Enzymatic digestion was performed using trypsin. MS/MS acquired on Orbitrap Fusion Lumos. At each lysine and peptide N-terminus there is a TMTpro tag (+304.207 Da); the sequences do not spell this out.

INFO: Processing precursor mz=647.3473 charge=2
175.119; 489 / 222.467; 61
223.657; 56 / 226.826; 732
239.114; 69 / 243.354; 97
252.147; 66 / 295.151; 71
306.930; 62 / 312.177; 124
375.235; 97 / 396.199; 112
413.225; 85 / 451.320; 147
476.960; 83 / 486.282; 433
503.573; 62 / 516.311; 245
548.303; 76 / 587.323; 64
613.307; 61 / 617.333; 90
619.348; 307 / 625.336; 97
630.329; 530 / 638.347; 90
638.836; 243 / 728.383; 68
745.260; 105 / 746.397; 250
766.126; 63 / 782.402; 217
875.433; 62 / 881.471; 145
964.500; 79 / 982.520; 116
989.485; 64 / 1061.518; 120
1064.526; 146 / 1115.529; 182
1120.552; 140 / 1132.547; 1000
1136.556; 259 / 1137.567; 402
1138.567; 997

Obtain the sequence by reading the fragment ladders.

The 2+ precursor at m/z 647.3473 corresponds to a neutral mass of 1292.680 Da.

y ions: C-terminus first, starting mass water plus a proton (19.018):
y1 175.119: +156.101 = R
y2 312.177: +137.058 = H
y3 413.225: +101.048 = T
y(n) 746.397: +333.172 = an unassigned stretch
y(n) 875.433: +129.036 = E
From the last y ion to the intact peptide (MH+): 418.25 = N with the terminal +304.21

For the b series, read from the N-terminus and start from a proton (1.007):
b2 548.303: +547.296 = a gap that may be D + Q, or E + N, or G + W, after taking off the terminal +304.21 (this step gives no order)
b3 619.348: +71.045 = A
b4 782.402: +163.054 = Y
b5 881.471: +99.069 = V
b6 982.520: +101.049 = T
The last b ion falls 293.16 short of MH+ minus water, which corresponds to a gap that may be H + R (this step gives no order)

NEAYVTHR is the matched peptide, and its calculated mass is 1292.680 Da.

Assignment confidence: 0.99
Identified fragments: {"175.119": "y(1)", "312.177": "y(2)", "413.225": "y(3)", "746.397": "y(6)", "875.433": "y(7)", "548.303": "b(2)", "619.348": "b(3)", "782.402": "b(4)", "881.471": "b(5)", "982.520": "b(6)", "295.151": "y(2)-17", "396.199": "y(3)-17", "728.383": "y(6)-18", "964.500": "b(6)-18", "638.347": "precursor-18(2+)", "638.836": "precursor-17(2+)"}